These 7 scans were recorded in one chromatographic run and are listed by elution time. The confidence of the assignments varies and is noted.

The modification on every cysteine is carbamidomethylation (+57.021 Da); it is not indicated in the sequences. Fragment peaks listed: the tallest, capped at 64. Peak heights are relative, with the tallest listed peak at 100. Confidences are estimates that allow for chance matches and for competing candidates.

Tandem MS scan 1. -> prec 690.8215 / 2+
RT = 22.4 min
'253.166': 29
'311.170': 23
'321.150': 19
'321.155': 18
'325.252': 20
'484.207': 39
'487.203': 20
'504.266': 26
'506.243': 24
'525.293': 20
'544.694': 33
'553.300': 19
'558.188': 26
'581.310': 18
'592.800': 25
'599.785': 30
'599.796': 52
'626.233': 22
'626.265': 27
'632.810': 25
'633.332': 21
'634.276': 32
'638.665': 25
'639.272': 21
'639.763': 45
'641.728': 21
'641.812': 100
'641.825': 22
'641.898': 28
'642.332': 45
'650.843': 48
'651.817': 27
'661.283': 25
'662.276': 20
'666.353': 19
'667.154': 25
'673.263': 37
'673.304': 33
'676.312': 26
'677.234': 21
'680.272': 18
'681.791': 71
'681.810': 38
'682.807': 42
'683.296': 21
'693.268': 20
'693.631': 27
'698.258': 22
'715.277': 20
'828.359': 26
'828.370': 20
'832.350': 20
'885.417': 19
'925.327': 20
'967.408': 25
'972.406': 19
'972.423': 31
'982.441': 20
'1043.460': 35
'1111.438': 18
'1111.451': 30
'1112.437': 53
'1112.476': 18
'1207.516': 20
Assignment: IRDY[Phospho]SLSGAYR, probability 98%
Species: Homo sapiens
Order not fixed by the main ion series: D3-S5, S7-G8, Y10-R11
Peak assignments: 681.810 is precursor-H2O 2+ | 1043.460 is b9 | 634.276 is y10 2+ | 972.423 is b8 | 1111.451 is y9 | 253.166 is b2-NH3 | 641.825 is precursor-H3PO4 2+ | 698.258 is b5-NH3 | 715.277 is b5 | 828.370 is b6 | 666.353 is y6 | 321.155 is y2-NH3

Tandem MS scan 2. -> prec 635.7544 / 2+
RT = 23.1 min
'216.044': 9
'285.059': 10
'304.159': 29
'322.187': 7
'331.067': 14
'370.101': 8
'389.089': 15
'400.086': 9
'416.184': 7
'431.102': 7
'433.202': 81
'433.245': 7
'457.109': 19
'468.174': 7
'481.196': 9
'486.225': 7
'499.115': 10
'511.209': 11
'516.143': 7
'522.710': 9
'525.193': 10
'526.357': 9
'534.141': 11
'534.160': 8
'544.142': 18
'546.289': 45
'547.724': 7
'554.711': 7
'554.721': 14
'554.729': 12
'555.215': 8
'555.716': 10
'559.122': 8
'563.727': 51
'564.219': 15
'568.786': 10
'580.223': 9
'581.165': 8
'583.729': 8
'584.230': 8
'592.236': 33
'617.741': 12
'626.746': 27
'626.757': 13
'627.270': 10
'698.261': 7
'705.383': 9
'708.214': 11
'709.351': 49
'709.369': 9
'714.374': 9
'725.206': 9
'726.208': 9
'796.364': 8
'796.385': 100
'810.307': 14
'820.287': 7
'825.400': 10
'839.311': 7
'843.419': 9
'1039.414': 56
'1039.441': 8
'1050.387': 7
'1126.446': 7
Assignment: SGSY[Phospho]SYLEER, probability 99%
Species: Homo sapiens
Order not fixed by the main ion series: E9-R10
Peak assignments: 796.385 is y6 | 433.202 is y3 | 1039.414 is y7 | 563.727 is y8 2+ | 709.351 is y5 | 546.289 is y4 | 592.236 is y9 2+ | 304.159 is y2 | 626.746 is precursor-H2O 2+ | 457.109 is b4-H2O | 544.142 is b5-H2O | 331.067 is int(SY[Phospho]) | 554.721 is y8-H2O 2+ | 511.209 is y7-H2O 2+ | 555.716 is y8-NH3 2+ isotope | 216.044 is Y(ph) immonium | 581.165 is int(SY[Phospho]SY) | 584.230 is y9-NH3 2+ isotope | 555.215 is y8-NH3 2+ | 583.729 is y9-NH3 2+ | 820.287 is b7-H2O | 1126.446 is y8

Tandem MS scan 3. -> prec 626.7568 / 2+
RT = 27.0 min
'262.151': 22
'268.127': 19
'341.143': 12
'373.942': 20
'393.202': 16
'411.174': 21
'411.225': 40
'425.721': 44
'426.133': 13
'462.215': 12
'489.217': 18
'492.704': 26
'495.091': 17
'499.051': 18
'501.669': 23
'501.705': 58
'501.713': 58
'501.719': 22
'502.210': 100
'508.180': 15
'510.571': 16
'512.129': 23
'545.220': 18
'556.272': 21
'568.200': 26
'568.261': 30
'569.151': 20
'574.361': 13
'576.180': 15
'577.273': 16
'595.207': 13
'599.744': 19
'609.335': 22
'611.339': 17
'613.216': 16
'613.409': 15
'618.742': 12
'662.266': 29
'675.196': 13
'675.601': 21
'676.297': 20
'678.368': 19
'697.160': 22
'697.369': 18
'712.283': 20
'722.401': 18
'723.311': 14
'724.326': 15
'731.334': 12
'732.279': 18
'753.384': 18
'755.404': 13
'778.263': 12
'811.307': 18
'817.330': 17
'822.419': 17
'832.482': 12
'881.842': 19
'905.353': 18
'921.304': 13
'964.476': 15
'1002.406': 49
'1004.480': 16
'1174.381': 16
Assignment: YSPENFPY[Phospho]R, probability 90%
Species: Homo sapiens
Order not fixed by the main ion series: E4-N5, F6-R9
Peak assignments: 501.705 is y7 2+ | 1002.406 is y7 | 662.266 is y4 | 492.704 is y7-H2O 2+ | 545.220 is y8 2+ | 905.353 is y6

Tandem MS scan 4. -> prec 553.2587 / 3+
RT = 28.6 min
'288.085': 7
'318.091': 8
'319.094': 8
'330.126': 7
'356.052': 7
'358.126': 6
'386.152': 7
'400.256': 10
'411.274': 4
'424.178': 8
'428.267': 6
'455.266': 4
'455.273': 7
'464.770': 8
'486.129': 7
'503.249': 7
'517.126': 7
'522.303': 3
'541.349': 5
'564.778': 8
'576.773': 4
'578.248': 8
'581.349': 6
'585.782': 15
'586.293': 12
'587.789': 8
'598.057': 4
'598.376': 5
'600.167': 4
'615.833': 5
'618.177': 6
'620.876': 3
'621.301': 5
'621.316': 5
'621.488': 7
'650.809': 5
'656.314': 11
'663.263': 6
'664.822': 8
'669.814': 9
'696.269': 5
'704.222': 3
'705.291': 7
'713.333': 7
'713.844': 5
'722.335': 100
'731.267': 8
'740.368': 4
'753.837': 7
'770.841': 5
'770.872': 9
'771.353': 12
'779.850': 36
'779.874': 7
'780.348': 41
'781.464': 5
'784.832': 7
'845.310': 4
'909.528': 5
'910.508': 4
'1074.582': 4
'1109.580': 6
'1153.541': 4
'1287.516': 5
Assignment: VDDSAY[Phospho]ESLGLRPR, probability 99%
Species: Homo sapiens
Order not fixed by the main ion series: Y6-L9, R12-R14
Peak assignments: 722.335 is y12 2+ | 780.348 is y13 2+ isotope | 779.850 is y13 2+ | 585.782 is y9 2+ | 656.314 is y11-NH3 2+ | 664.822 is y11 2+ | 318.091 is int(DDS) | 330.126 is b3 | 713.333 is y12-H2O 2+ | 517.126 is int(DSAY[Phospho]) | 428.267 is y3 | 581.349 is y5-NH3 | 781.464 is y7-NH3 | 598.376 is y5 | 541.349 is y4 | 621.301 is y10 2+ | 909.528 is y8-H2O | 770.841 is y13-H2O 2+ | 910.508 is y8-NH3 | 1153.541 is y9-NH3 | 455.266 is y8-H2O 2+ | 576.773 is y9-H2O 2+

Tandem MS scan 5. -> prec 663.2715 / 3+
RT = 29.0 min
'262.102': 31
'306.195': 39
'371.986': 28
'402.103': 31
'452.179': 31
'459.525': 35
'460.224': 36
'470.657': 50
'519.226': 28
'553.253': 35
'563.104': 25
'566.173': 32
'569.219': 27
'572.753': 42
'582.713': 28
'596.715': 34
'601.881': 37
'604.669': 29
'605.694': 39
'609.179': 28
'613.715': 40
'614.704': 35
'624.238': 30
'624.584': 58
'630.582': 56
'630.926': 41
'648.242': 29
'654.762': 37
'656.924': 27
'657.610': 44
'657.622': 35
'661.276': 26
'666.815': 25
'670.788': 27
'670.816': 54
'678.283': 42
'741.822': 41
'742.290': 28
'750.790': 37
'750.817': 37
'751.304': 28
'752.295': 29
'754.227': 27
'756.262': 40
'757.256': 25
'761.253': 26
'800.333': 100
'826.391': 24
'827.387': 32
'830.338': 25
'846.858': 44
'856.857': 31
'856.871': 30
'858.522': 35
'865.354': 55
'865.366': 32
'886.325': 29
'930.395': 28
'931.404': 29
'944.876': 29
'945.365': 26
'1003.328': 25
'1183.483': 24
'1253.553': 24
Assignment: VCEVCSAY[Phospho]LGLHDNDR, probability 90%
Order not fixed by the main ion series: C2-E3, A7-L9, G10-H12, D13-R16
Peak assignments: 800.333 is y13 2+ | 657.610 is precursor-NH3 3+ | 750.790 is y12 2+ | 648.242 is b5 | 944.876 is y15 2+ | 519.226 is y4 | 742.290 is y12-NH3 2+ | 670.788 is y11 2+ | 826.391 is y7 | 1253.553 is y10

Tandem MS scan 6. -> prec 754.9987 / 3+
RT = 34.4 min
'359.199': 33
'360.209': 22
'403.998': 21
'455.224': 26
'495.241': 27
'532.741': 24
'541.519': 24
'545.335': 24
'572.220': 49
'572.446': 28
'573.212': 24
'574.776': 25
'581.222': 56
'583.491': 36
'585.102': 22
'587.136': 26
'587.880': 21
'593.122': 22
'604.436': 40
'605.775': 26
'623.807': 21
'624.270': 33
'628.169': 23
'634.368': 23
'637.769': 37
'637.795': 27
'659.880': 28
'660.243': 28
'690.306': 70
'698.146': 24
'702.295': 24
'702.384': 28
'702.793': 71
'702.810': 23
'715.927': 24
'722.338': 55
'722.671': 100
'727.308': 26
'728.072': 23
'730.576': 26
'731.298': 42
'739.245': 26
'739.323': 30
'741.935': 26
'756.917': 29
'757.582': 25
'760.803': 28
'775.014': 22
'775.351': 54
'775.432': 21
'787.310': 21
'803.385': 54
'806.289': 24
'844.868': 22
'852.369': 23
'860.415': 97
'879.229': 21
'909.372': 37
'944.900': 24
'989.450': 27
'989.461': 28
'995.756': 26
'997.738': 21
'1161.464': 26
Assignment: RISHS[Phospho]LY[Phospho]SGIEGLDESPSR, probability 35% / RIS[Phospho]HSLY[Phospho]SGIEGLDESPSR, probability 30% / RISHSLY[Phospho]S[Phospho]GIEGLDESPSR, probability 20%
Positional isomers that this scan does not fully resolve.
Species: Homo sapiens
Peak assignments under the best match: 722.671 is precursor-H3PO4 3+ isotope | 860.415 is y8 | 690.306 is y6 | 581.222 is b9 2+ | 722.338 is precursor-H3PO4 3+ | 803.385 is y7 | 572.220 is b9-H2O 2+ | 637.769 is b10 2+ | 909.372 is b15 2+ | 359.199 is y3 | 989.450 is y9 | 1161.464 is b9 | 702.295 is b11 2+ | 844.868 is b14 2+ | 623.807 is y12 2+

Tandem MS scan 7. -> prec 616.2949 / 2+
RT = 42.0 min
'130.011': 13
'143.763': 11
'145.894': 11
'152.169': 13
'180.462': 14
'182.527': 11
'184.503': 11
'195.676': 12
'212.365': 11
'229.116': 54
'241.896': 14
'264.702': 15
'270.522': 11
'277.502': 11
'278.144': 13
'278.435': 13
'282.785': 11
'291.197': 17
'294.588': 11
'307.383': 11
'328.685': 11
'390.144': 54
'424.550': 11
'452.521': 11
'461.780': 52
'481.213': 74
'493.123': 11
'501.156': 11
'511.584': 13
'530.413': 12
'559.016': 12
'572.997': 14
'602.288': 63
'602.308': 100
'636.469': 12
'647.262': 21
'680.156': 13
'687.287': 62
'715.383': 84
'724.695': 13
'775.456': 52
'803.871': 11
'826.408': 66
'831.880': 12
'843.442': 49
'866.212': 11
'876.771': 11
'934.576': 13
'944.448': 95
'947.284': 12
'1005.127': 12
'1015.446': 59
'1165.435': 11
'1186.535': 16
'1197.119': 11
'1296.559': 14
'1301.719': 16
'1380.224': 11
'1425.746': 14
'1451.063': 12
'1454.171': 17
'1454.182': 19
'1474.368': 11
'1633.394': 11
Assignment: DLCQLLVY[Phospho]K, probability 99%
Species: Homo sapiens
Order not fixed by the main ion series: D1-L2, L5-V7, Y8-K9
Peak assignments: 715.383 is y5 | 826.408 is y6-NH3 | 390.144 is y2 | 229.116 is b2 | 843.442 is y6

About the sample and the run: Taxon: Homo sapiens. Lysate digested with EasyPep Mini kit; phosphopeptides enriched with High-Select TiO2 kit; LC-MS/MS. Experimental condition: strain: HEK293T; material: cell lysate; extract: TiO2 phosphopeptide enrichment. Peptides were produced with trypsin as the protease.